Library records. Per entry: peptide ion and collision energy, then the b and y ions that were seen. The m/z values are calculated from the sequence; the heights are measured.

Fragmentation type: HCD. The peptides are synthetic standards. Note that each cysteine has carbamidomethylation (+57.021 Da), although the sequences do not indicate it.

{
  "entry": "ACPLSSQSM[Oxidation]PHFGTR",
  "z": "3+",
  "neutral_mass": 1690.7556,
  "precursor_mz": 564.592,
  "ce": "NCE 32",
  "m_z": [714.368,625.783,730.851,232.075,333.188,682.325,948.436,480.257,582.267,1250.558,861.404,175.119,1163.526,474.721,357.688,1076.494],
  "relInt": [9999,9491,8075,6376,3418,3081,3029,2654,2605,2171,1250,1236,1116,909,901,397],
  "assignment": ["y6","y11 2+","y13 2+","b2","y3","y12 2+","y8","y4","y10 2+","y11","y7","y1","y10","y8 2+","y6 2+","y9"]
}

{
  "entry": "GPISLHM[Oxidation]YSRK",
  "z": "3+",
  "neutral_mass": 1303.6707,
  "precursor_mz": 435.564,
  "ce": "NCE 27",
  "m_z": [519.263,575.805,155.081,419.205,475.747,700.345,553.309,837.404,390.246,268.166,350.676,624.332,147.113],
  "relInt": [9999,9228,4262,2590,1437,1236,868,565,384,359,330,322,314],
  "assignment": ["y8 2+","y9 2+","b2","y6 2+","y7 2+","y5","y4","y6","y3","b3","y5 2+","y10 2+","y1"]
}

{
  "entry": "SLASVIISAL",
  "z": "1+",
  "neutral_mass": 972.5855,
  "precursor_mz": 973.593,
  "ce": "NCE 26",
  "m_z": [571.345,458.261,842.498,684.429,516.339,359.193,771.461,272.160,290.171,201.123],
  "relInt": [9999,7314,3794,3525,1306,1258,1167,982,675,599],
  "assignment": ["b6","b5","b9","b7","y5","b4","b8","b3","y3","b2"]
}

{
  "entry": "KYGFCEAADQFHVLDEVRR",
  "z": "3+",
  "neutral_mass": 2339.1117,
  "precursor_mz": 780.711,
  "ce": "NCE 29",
  "m_z": [1024.984,1106.516,649.852,175.119,922.939,778.402,559.331,842.924,292.166,280.169,742.884,996.473,430.288,707.365,1042.430,787.442,727.812,1083.507,349.187,674.358,512.288,443.759,886.510],
  "relInt": [9999,8557,6475,5528,4298,3468,2699,2539,1896,1829,1755,1481,1012,1012,1004,931,882,862,666,663,600,519,492],
  "assignment": ["y17 2+","y18 2+","y10 2+","y1","y15 2+","y13 2+","y4","y14 2+","b2","y4 2+","y12 2+","y16 2+","y3","y11 2+","b9","y6","b12 2+","b18 2+","b3","y5","y8 2+","y7 2+","y7"]
}

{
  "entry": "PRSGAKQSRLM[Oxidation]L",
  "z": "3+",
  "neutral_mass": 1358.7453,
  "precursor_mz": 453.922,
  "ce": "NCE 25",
  "m_z": [597.347,635.354,469.252,763.413,614.833,299.177,363.206,382.210,132.102,484.773,541.315,446.258,406.722,548.323,279.137,254.161,553.803,398.215],
  "relInt": [9999,8529,8139,7963,6039,5693,4672,1682,1645,1537,1537,1474,1235,791,716,607,576,510],
  "assignment": ["b6","y5","b5","y6","b11 2+","b6 2+","b7 2+","y6 2+","y1","b9 2+","b10 2+","y7 2+","b8 2+","y4","y2","b2","y10 2+","b4"]
}

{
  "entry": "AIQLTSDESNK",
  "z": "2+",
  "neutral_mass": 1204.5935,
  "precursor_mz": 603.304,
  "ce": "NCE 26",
  "m_z": [780.337,893.421,313.187,511.243,679.289,1021.480,185.128,426.271,592.257,390.672,477.230,527.319,348.188,567.786,261.156,147.113,858.420,614.351,945.452,447.214,1059.495,340.148],
  "relInt": [9999,9350,9140,5722,5229,4892,3855,1944,1617,1072,1061,1061,940,603,443,303,172,86,86,38,38,32],
  "assignment": ["y7","y8","b3","y9 2+","y6","y9","b2","b4","y5","y7 2+","y4","b5","y3","y10 2+","y2","y1","b8","b6","b9","y8 2+","b10","y6 2+"]
}

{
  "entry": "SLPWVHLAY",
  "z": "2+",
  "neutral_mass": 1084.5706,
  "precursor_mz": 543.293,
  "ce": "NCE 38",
  "m_z": [182.081,503.261,253.118,201.123,443.235,788.409,602.330,885.462],
  "relInt": [9999,6293,4992,4751,3806,2834,2663,2042],
  "assignment": ["y1","y4","y2","b2","y7 2+","y6","y5","y7"]
}